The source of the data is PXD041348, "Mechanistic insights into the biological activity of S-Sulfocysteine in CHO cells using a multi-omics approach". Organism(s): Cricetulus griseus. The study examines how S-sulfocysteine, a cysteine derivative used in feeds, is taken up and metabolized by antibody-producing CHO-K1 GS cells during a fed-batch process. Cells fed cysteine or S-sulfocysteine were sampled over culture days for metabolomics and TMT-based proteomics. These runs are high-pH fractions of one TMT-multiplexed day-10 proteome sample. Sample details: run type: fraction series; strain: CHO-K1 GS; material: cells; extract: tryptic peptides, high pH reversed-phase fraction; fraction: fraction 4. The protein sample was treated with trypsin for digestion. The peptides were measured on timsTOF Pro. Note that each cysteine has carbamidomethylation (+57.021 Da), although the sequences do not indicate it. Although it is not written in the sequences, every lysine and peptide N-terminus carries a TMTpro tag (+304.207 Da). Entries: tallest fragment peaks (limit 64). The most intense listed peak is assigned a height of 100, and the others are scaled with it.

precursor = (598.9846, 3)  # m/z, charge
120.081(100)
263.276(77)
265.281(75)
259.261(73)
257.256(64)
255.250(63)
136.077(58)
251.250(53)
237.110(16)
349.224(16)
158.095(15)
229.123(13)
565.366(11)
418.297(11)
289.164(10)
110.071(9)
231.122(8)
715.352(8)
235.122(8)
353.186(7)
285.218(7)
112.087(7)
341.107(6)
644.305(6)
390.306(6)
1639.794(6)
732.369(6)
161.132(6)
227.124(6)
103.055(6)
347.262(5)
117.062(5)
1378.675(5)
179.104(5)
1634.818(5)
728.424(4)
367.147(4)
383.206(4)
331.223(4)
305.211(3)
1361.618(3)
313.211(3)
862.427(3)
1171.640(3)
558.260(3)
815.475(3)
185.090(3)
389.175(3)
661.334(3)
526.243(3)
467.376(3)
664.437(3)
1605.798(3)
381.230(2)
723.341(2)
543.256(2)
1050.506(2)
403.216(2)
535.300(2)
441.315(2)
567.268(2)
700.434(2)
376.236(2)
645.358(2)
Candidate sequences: {"LFYSTFATNDRR": 0.99}
Modified residues: only the fixed ones
Chemical formula: C75[13C]7H124N20[15N]2O23
Precursor error: -3.6 ppm
Bond coverage: 7 of 11
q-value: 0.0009
From protein: Enoyl-CoA hydratase, mitochondrial (Echs1, A0A9J7FPH4)
Precursor neutral mass: 1793.932 Da
What each peak is:
120.081(100) "F immonium"
263.276(77) "none"
265.281(75) "none"
259.261(73) "none"
257.256(64) "none"
255.250(63) "none"
136.077(58) "Y immonium"
251.250(53) "none"
237.110(16) "none"
349.224(16) "none"
158.095(15) "y1-NH3"
229.123(13) "none"
565.366(11) "b2"
418.297(11) "b1"
289.164(10) "none"
110.071(9) "none"
231.122(8) "none"
715.352(8) "y6-NH3"
235.122(8) "none"
353.186(7) "none"
285.218(7) "none"
112.087(7) "R-NH3 immonium"
341.107(6) "none"
644.305(6) "y5-NH3"
390.306(6) "a1"
1639.794(6) "none"
732.369(6) "y6"
161.132(6) "none"
227.124(6) "none"
103.055(6) "none"
347.262(5) "none"
117.062(5) "none"
1378.675(5) "none"
179.104(5) "none"
1634.818(5) "none"
728.424(4) "b3"
367.147(4) "none"
383.206(4) "none"
331.223(4) "y2"
305.211(3) "tag ion"
1361.618(3) "none"
313.211(3) "y2-H2O"
862.427(3) "y7-NH3"
1171.640(3) "none"
558.260(3) "none"
815.475(3) "b4"
185.090(3) "none"
389.175(3) "none"
661.334(3) "y5"
526.243(3) "none"
467.376(3) "none"
664.437(3) "none"
1605.798(3) "none"
381.230(2) "none"
723.341(2) "none"
543.256(2) "y4-NH3"
1050.506(2) "y9-NH3"
403.216(2) "none"
535.300(2) "none"
441.315(2) "none"
567.268(2) "none"
700.434(2) "a3"
376.236(2) "none"
645.358(2) "none"